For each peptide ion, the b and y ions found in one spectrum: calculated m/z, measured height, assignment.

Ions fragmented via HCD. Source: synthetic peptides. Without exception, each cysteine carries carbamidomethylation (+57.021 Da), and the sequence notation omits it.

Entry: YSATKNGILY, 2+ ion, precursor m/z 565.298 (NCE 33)
(182.081 100) = y1, (251.103 30) = b2,
(295.165 40) = y2, (322.140 2) = b3,
(404.732 8) = y7++, (423.187 6) = b4,
(551.282 4) = b5, (665.325 5) = b6,
(707.409 11) = y6, (722.347 19) = b7,
(808.456 17) = y7, (835.431 46) = b8,
(879.493 23) = y8, (948.515 15) = b9,
(966.525 20) = y9

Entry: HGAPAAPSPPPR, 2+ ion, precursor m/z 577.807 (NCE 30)
(175.119 2) = y1, (195.088 44) = b2,
(266.125 59) = b3, (434.215 4) = b5,
(445.248 6) = y9++, (466.277 7) = y4,
(480.767 3) = y10++, (505.252 12) = b6,
(650.362 31) = y6, (689.337 3) = b8,
(721.399 8) = y7, (792.436 5) = y8,
(889.489 100) = y9, (960.526 25) = y10,
(1017.548 31) = y11

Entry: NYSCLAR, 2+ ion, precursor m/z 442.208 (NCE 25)
(175.119 10) = y1, (246.156 17) = y2,
(278.114 17) = b2, (359.240 12) = y3,
(365.146 7) = b3, (385.187 12) = y6++,
(519.271 35) = y4, (606.303 100) = y5,
(769.366 9) = y6

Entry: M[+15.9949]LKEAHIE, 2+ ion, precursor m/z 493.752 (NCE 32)
(148.060 15) = y1, (261.145 22) = y2,
(295.154 3) = b5++, (363.684 80) = b6++,
(398.203 9) = y3, (420.235 15) = y7++,
(469.241 12) = y4, (518.264 5) = b4,
(589.301 15) = b5, (598.283 22) = y5,
(726.378 100) = y6, (839.462 6) = y7

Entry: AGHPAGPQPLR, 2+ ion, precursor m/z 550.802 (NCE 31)
(175.119 5) = y1, (266.125 55) = b3,
(363.178 2) = b4, (385.256 3) = y3,
(418.243 14) = y8++, (434.215 3) = b5,
(486.772 14) = y9++, (491.236 2) = b6,
(515.283 2) = y10++, (610.367 4) = y5,
(667.389 10) = y6, (716.347 2) = b8,
(738.426 9) = y7, (835.478 100) = y8,
(926.484 1) = b10

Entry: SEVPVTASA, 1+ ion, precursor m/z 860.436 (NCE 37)
(177.087 55) = y2, (217.082 100) = b2,
(248.124 6) = y3, (316.150 29) = b3,
(349.172 16) = y4, (413.203 25) = b4,
(448.240 2) = y5, (512.271 4) = b5,
(545.293 30) = y6, (644.361 3) = y7

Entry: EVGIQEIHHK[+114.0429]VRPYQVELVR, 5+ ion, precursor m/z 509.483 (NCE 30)
(175.119 32) = y1, (229.118 15) = b2,
(274.187 28) = y2, (286.140 4) = b3,
(387.271 100) = y3, (516.314 83) = y4,
(546.646 11) = y12+++, (580.333 12) = y9++,
(592.332 20) = y13+++, (600.988 15) = b14+++,
(615.382 24) = y5, (629.867 7) = y10++,
(630.027 9) = y14+++, (673.041 28) = y15+++,
(715.727 56) = y16+++, (750.936 16) = y11++,
(772.429 10) = y18+++, (819.465 21) = y12++,
(887.995 8) = y13++, (900.979 9) = b14++,
(944.537 7) = y14++, (965.008 7) = b15++

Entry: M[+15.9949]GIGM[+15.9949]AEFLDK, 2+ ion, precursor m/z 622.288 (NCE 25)
(147.113 14) = y1, (205.064 35) = b2,
(262.140 31) = y2, (318.148 95) = b3,
(375.170 8) = b4, (375.224 15) = y3,
(435.207 2) = y7++, (463.718 5) = y8++,
(520.260 12) = y9++, (522.205 6) = b5,
(522.292 22) = y4, (548.771 3) = y10++,
(593.242 5) = b6, (651.335 12) = y5,
(722.285 6) = b7, (722.372 25) = y6,
(869.407 9) = y7, (926.429 100) = y8,
(982.437 5) = b9, (1039.513 11) = y9,
(1096.534 8) = y10, (1097.464 3) = b10

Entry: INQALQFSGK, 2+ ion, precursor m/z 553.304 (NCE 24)
(147.113 4) = y1, (204.134 13) = y2,
(228.134 66) = b2, (291.166 22) = y3,
(356.193 37) = b3, (427.230 27) = b4,
(438.235 38) = y4, (439.740 24) = y8++,
(496.762 45) = y9++, (540.314 8) = b5,
(566.293 47) = y5, (668.373 5) = b6,
(679.377 77) = y6, (750.414 99) = y7,
(815.441 3) = b7, (878.473 100) = y8,
(902.473 2) = b8, (992.516 41) = y9

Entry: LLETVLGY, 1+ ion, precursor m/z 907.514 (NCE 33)
(182.081 10) = y1, (227.175 100) = b2,
(239.103 14) = y2, (352.187 21) = y3,
(356.218 51) = b3, (451.255 5) = y4,
(457.266 66) = b4, (556.334 40) = b5,
(669.418 4) = b6, (726.440 3) = b7